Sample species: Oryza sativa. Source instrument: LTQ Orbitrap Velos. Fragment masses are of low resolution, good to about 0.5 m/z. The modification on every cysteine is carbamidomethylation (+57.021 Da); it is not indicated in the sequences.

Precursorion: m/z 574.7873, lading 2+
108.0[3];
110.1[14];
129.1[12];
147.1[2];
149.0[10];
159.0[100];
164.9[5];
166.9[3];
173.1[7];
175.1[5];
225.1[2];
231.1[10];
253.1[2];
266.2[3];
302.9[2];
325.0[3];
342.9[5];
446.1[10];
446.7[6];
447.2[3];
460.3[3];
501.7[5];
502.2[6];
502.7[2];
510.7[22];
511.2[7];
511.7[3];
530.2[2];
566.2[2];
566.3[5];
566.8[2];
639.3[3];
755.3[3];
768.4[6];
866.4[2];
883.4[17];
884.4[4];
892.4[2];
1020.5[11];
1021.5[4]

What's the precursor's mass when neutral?
In daltons, 1147.560, from (m/z − 1.00728) × 2.

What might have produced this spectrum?
* QHQT(ph)KIWK - 95%

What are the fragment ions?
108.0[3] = ?;
110.1[14] = imm. H;
129.1[12] = y1-H2O;
147.1[2] = y1;
149.0[10] = ?;
159.0[100] = imm. W;
164.9[5] = ?;
166.9[3] = ?;
173.1[7] = ?;
175.1[5] = ?;
225.1[2] = ?;
231.1[10] = ?;
253.1[2] = ?;
266.2[3] = b2;
302.9[2] = ?;
325.0[3] = ?;
342.9[5] = ?;
446.1[10] = y3;
446.7[6] = ?;
447.2[3] = ?;
460.3[3] = ?;
501.7[5] = ?;
502.2[6] = ?;
502.7[2] = ?;
510.7[22] = y7^2;
511.2[7] = ?;
511.7[3] = ?;
530.2[2] = ?;
566.2[2] = ?;
566.3[5] = ?;
566.8[2] = ?;
639.3[3] = ?;
755.3[3] = y5;
768.4[6] = ?;
866.4[2] = y6-NH3;
883.4[17] = y6;
884.4[4] = y6+i;
892.4[2] = ?;
1020.5[11] = y7;
1021.5[4] = y7+i

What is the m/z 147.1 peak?
The peak at m/z 147.1 is assigned to y1, which represents the last residue (K), charge 1+.

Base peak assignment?
Peak m/z 159.0 -> imm. W: the immonium ion of tryptophan.